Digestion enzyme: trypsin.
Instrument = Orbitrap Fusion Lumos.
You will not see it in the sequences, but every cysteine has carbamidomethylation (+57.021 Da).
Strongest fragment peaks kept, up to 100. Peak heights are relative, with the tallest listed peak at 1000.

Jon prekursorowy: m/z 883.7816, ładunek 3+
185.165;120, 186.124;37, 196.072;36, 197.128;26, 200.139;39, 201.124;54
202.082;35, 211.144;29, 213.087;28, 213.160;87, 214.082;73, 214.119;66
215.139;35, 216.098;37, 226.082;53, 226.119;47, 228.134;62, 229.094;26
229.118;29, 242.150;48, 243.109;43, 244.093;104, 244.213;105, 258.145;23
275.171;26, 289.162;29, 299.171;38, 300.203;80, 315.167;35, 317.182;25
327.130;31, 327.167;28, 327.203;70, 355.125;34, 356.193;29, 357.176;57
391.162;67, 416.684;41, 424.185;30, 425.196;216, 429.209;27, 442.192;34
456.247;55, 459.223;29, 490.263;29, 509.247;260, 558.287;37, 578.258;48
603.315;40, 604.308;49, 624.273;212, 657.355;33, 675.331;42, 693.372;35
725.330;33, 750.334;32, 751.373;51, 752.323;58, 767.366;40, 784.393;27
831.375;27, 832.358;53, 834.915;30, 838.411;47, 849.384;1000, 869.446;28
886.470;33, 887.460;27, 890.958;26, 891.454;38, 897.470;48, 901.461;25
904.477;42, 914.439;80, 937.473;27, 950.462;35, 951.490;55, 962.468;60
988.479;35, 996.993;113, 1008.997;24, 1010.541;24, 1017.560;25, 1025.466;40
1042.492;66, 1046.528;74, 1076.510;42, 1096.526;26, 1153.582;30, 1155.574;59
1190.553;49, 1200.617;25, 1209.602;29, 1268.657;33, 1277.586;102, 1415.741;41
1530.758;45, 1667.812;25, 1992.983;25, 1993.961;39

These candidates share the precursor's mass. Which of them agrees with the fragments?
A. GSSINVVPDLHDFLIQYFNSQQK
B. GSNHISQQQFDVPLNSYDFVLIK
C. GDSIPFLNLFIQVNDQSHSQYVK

Candidate A. Matches among the b and y ions: 19 for A, 1 for B and 0 for C.

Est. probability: 99%
Assigned peaks:
214.082 → b3-H2O
258.145 → y2-NH3
275.171 → y2
327.167 → b4-H2O
442.192 → b5-NH3
459.223 → b5
490.263 → y4
558.287 → b6
604.308 → y5
657.355 → b7
751.373 → y6
869.446 → b9
890.958 → y14++
891.454 → y14++ iso1
914.439 → y7
988.479 → y16-NH3++
996.993 → y16++
1025.466 → y8-NH3
1042.492 → y8
1046.528 → y17++
1155.574 → y9
1200.617 → y20-H2O++
1268.657 → y10
1415.741 → y11
1530.758 → y12
1667.812 → y13
1992.983 → y16